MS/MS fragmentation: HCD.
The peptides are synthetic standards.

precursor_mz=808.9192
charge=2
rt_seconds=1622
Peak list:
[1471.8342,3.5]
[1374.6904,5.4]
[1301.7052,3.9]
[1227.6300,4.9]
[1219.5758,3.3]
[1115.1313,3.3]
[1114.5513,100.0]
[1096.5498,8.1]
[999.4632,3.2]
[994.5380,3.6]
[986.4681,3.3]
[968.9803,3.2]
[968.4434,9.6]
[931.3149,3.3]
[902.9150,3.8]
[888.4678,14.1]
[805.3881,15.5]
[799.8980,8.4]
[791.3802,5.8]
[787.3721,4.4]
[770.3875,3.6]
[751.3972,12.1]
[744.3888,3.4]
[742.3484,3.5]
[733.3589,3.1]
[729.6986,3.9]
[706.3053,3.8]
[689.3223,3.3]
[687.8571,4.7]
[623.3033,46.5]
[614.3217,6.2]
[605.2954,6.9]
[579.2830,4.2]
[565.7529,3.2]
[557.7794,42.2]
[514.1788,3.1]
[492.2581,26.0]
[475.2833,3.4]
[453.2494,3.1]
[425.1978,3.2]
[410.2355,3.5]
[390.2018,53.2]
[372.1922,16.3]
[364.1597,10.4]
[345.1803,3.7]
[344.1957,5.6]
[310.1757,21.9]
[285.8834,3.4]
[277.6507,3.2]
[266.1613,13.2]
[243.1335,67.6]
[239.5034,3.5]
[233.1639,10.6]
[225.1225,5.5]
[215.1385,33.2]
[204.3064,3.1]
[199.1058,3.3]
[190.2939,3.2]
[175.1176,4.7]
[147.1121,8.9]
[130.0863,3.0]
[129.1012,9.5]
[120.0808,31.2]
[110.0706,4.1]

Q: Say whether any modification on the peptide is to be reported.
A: No reportable modification.

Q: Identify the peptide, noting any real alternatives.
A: EIFIPEHKPTDYK
Posterior probability: 99%

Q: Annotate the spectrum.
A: 1114.55 -> y9 | 243.13 -> b2 | 390.20 -> b3 | 623.30 -> y5 | 557.78 -> y9++ | 215.14 -> a2 | 120.08 -> Imm-F | 492.26 -> int. PEHK | 310.18 -> y2 | 372.19 -> b3-H2O | 888.47 -> y7 | 266.16 -> int. HK | 751.40 -> y6 | 364.16 -> int. PEH | 129.10 -> y1-H2O | 147.11 -> y1 | 1096.55 -> y9-H2O | 605.30 -> y5-H2O | 614.32 -> y10++ | 225.12 -> b2-H2O | 1374.69 -> y11 | 1227.63 -> y10 | 687.86 -> y11++ | 110.07 -> Imm-H | 994.54 -> b8 | 744.39 -> y12++ | 199.11 -> int. PT | 425.20 -> y3 | 130.09 -> y1-NH3

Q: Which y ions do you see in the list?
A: y1, y2, y3, y5, y6, y7, y9, y10, y11 and y12.

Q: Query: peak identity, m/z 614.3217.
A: The ion y10++ gives the peak at m/z 614.3217; it corresponds to the last 10 residues (IPEHKPTDYK), charge 2+.